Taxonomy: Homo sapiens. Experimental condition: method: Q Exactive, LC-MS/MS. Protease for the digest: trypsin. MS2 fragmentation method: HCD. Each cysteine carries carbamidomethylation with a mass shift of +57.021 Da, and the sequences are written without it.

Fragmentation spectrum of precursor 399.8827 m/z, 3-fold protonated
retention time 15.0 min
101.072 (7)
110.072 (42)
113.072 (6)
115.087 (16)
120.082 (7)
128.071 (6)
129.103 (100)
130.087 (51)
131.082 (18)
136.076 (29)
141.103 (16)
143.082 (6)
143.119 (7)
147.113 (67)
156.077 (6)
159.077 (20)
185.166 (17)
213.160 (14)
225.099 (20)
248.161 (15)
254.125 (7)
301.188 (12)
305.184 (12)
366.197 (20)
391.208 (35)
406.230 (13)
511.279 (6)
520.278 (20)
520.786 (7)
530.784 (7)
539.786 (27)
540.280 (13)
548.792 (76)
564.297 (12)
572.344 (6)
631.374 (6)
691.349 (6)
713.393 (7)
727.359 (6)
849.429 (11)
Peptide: TGGRVYGTTGTK (99%)
Monoisotopic mass: 1196.6149 Da | Backbone bonds with an ion: 9 of 11 | Taxon: Homo sapiens | Neutral mass: 1196.626 Da | Stretches of unproven order: G3-V5
Peak assignments: y1 (147.113) | y2 (248.161) | y3 (305.184) | y4 (406.230) | y6 (564.297) | y7 (727.359) | y10(2+) (520.278) | y11(2+) (548.792) | y11(3+) (366.197) | b2 (159.077) | b7 (691.349) | y1-H2O (129.103) | y1-NH3 (130.087) | y10-H2O(2+) (511.279) | y11-H2O(2+) (539.786) | y11-NH3(2+) (540.280) | a2 (131.082) | immonium Y (136.076)